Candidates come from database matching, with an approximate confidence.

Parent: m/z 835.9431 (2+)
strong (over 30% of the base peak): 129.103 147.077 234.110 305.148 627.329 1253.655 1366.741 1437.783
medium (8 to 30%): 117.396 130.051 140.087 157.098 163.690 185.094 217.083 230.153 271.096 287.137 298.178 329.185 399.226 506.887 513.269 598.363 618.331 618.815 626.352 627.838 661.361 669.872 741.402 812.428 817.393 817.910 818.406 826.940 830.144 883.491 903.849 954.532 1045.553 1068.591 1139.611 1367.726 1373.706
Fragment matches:
147.077 y1 +Q
234.110 y2 +S
305.148 y3 +A
1373.706 y15
185.094 b2 +SP
298.178 b3 +L
399.226 b4 +T
513.269 b6 +GG
626.352 b7 +I
883.491 b9 +KE
954.532 b10 +A
1139.611 b12 +NA
1253.655 b14 +GG
627.329 b14++
1366.741 b15 +I
1437.783 b16 +A
130.051 y1-NH3
217.083 y2-NH3
287.137 y3-H2O
618.331 b14-H2O++
618.815 b14-NH3++
157.098 a2
598.363 a7
826.940 precursor-H2O++
329.185 internal KEA
Proposed sequence: SPLTGGIKEANAGGIASQ
ID confidence: 99%
Modifications: none
Error: +4.9 ppm
Intensity explained: 70%
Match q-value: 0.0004
Termini: one end was not made by the enzyme
Order not shown by the fragments: S1-P2, K8-E9, N11-A12

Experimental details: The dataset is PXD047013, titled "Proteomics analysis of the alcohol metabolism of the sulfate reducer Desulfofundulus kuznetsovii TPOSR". Origin (species): Desulfofundulus sp. TPOSR. Sample details: strain: TPOSR (DSM 110707); genome: GCF_011393055.1; material: cells; time: mid-exponential phase. The sample was digested using trypsin. Mass spectrometer: Orbitrap Exploris 480. Fragmentation method: HCD.